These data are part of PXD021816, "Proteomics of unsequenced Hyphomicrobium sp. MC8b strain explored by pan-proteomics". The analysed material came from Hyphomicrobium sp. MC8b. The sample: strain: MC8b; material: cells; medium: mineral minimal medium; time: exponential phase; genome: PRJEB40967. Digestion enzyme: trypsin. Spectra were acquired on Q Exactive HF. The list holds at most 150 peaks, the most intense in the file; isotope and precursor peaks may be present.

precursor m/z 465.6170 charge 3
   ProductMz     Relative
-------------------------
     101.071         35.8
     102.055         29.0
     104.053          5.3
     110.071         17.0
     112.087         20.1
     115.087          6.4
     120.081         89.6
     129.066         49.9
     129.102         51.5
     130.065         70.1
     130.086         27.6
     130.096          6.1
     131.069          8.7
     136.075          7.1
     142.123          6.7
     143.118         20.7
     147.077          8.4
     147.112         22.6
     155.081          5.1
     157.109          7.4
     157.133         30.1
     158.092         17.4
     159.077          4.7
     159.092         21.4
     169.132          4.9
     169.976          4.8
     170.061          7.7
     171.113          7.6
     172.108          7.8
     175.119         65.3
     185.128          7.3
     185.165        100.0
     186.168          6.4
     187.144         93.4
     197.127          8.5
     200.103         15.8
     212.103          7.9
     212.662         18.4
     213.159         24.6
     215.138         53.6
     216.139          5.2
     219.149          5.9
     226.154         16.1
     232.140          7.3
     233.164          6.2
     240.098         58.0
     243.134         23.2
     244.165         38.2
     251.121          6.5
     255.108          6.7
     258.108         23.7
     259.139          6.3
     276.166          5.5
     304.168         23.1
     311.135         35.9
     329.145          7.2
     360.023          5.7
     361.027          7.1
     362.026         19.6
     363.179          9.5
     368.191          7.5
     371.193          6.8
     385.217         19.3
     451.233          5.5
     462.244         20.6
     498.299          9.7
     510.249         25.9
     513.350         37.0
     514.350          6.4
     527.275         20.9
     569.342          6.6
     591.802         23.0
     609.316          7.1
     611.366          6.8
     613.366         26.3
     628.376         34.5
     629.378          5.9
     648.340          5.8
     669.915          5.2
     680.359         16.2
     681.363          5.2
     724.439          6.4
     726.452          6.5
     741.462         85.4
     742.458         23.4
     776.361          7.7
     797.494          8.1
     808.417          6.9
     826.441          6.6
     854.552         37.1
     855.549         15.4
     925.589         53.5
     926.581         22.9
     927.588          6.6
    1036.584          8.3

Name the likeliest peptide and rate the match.
VLEQAILDRLPK (99%)

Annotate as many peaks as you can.
a2 (185.165), y6 (741.462), y8 (925.589), y1-H2O (129.102), y2 (244.165), y7 (854.552), y4 (513.350), internal EQA-H2O (311.135), Imm-Q (101.071), y5 (628.376), Imm-E (102.055), y1-NH3 (130.086), b2 (213.159), y1 (147.112), Imm-R-NH3 (112.087), internal LDR (385.217), y2-H2O (226.154), y7 iso1 (855.549), internal ILDR (498.299), internal EQA (329.145), internal LEQ (371.193), y4 iso1 (514.350), a2 iso1 (186.168), y6-NH3 (724.439), y5 iso1 (629.378)

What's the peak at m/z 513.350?
The ion y4 accounts for m/z 513.350: the last 4 residues (RLPK), charge 1+.

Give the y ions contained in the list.
y1, y2, y4, y5, y6, y7 and y8.

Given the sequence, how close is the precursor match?
By calculation the m/z is 465.6170, which means an error of -0.1 ppm.

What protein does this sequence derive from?
Uncharacterized protein (SAMN04488557_2397, A0A1I7NJ47, Hyphomicrobium facile), residues 110 to 121 (other genes whose proteins hold it: 1).